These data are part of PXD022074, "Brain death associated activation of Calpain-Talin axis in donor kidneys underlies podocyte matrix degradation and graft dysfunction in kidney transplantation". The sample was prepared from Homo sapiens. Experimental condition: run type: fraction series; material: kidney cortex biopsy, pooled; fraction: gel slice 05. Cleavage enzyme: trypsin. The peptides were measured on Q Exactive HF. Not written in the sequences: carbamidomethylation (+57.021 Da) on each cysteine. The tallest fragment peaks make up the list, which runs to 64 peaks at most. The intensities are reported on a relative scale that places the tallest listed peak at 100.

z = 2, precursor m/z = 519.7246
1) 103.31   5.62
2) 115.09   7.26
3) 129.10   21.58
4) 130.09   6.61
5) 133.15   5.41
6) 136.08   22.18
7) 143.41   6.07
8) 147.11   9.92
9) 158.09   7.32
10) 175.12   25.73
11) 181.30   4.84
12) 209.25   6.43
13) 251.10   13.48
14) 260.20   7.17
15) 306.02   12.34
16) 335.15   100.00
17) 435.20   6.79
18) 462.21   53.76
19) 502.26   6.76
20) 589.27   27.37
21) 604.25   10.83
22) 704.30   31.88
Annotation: [(175.12, "y1 +R"), (335.15, "y2 +C"), (604.25, "y5 +GPD"), (462.21, "y7++ +YR"), (435.20, "b3 +DYR"), (589.27, "b5 +GP"), (704.30, "b6 +D"), (158.09, "y1-NH3"), (251.10, "a2"), (136.08, "imm Y")]
Peptide call: DYRGPDCR
Conf.: confident
Elemental formula: C41H63N15O15S | Precursor mass error: -0.2 ppm | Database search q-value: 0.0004 | From protein: Melanoma inhibitory activity protein 2 (MIA2, Q96PC5) | Location: 49-56 | Organism: Homo sapiens | Neutral mass: 1037.435 Da | Stretches of unproven order: Y2-R3, G4-P5